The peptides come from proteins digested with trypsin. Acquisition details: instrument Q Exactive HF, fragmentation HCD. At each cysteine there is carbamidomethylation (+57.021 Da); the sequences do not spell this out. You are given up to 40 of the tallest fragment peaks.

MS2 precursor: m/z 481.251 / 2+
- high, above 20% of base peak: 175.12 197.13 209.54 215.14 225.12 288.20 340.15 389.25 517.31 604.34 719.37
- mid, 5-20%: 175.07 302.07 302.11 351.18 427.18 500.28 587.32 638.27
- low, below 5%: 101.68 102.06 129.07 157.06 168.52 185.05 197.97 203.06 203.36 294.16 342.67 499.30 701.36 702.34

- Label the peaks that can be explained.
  [(175.12, "y1 +R"), (288.20, "y2 +I"), (389.25, "y3 +T"), (517.31, "y4 +Q"), (604.34, "y5 +S"), (719.37, "y6 +D"), (499.30, "y4-H2O"), (500.28, "y4-NH3"), (587.32, "y5-NH3"), (294.16, "y5-NH3^2+"), (701.36, "y6-H2O"), (702.34, "y6-NH3"), (351.18, "y6-H2O^2+"), (225.12, "b2-H2O"), (340.15, "b3-H2O"), (427.18, "b4-H2O"), (102.06, "a1"), (215.14, "a2"), (175.07, "int(DS-CO)"), (185.05, "int(DS-H2O)"), (203.06, "int(DS)")]

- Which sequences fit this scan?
  ELDSQTIR (firm)

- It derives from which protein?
  Cell shape-determining protein MreB (mreB, A0A3S6QNM2, Liquorilactobacillus hordei), residues 222 to 229.

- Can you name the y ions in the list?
  y1, y2, y3, y4, y5 and y6.

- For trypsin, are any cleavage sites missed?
  Missed sites: 0.